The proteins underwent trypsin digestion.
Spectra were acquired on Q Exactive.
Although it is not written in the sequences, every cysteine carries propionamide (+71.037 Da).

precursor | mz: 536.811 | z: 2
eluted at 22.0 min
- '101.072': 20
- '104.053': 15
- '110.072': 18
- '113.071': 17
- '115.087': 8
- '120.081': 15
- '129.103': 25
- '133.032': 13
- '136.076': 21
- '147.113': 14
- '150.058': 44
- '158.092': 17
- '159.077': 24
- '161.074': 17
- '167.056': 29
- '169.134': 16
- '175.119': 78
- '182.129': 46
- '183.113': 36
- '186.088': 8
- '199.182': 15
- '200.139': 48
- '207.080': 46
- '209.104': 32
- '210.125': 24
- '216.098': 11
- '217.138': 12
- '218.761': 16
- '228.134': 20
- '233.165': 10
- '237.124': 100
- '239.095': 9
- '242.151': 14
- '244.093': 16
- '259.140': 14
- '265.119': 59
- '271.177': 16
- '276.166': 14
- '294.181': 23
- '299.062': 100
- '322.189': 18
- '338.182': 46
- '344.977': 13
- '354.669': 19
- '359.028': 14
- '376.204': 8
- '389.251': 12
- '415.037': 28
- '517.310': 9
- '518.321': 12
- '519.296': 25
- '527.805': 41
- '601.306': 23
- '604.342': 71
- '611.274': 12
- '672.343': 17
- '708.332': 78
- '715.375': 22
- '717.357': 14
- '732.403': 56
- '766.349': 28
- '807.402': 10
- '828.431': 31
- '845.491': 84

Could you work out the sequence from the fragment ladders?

The precursor, m/z 536.811 with charge state 2+, has neutral mass 1071.607 Da.

The y-ion series, read from the C-terminus, with a start of 19.018 (water plus a proton):
y1 175.119: +156.101 = R
y2 276.166: +101.047 = T
y3 389.251: +113.085 = L/I
y4 517.310: +128.059 = Q
y5 604.342: +87.032 = S
y6 732.403: +128.061 = Q
y7 845.491: +113.088 = L/I
Between the last y ion and the whole peptide (MH+): 227.12 = possibly A + R, or L/I + N, or Q + V (order not shown)

Result: <227.12>LQSQLTR, incomplete where a mass is shown. L stands for leucine or isoleucine, which have the same mass.

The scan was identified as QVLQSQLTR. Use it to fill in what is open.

- QV: calculated 227.127, observed 227.12
Peptide mass: 1071.604 Da (calculated).

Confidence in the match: firm, 99%
Peaks accounted for:
a1 101.072
y1-NH3 158.092
y1 175.119
a2 200.139
b2-H2O 210.125
b2 228.134
y2-NH3 259.140
y2 276.166
y3 389.251
y4 517.310
precursor-H2O++ 527.805
y5 604.342
y6-NH3 715.375
y6 732.403
y7 845.491